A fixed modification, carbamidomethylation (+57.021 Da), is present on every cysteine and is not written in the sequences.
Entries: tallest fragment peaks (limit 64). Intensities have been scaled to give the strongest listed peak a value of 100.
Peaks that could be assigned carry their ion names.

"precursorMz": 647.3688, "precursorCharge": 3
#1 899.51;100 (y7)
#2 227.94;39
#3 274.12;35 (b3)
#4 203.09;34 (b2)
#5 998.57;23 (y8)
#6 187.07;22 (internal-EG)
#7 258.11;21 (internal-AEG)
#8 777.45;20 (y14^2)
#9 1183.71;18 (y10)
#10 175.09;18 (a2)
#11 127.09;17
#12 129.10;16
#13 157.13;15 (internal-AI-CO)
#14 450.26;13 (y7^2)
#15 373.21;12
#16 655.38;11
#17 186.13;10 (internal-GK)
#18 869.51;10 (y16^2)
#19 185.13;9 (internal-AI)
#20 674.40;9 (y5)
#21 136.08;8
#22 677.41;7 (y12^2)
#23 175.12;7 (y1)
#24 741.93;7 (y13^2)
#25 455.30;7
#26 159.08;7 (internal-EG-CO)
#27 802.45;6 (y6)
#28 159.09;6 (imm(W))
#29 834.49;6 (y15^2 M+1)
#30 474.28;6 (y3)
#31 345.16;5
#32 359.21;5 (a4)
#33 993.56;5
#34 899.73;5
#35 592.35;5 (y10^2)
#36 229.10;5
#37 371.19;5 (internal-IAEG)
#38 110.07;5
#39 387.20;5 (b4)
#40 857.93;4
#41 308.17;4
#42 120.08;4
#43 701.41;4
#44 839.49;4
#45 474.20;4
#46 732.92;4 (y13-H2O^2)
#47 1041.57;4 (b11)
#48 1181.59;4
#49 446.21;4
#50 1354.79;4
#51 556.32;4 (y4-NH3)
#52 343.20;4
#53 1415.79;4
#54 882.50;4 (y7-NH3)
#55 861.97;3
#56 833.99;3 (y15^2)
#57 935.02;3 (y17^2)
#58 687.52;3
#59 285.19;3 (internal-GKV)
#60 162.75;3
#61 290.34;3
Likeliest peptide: AMAIAEGLGKVPQTVLWR - 99%
Modifications: none | Chemical formula: C88H146N24O23S | Error: +6.8 ppm | Explained intensity: 70% | Bond coverage: 13 of 17 | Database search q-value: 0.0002

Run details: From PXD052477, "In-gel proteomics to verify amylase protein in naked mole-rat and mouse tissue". The study's record names Mus musculus and Heterocephalus glaber. Recorded for this sample: extract: in-gel tryptic digest. Digestion enzyme: trypsin. Instrument used: Orbitrap Exploris 480. Fragmentation used: HCD.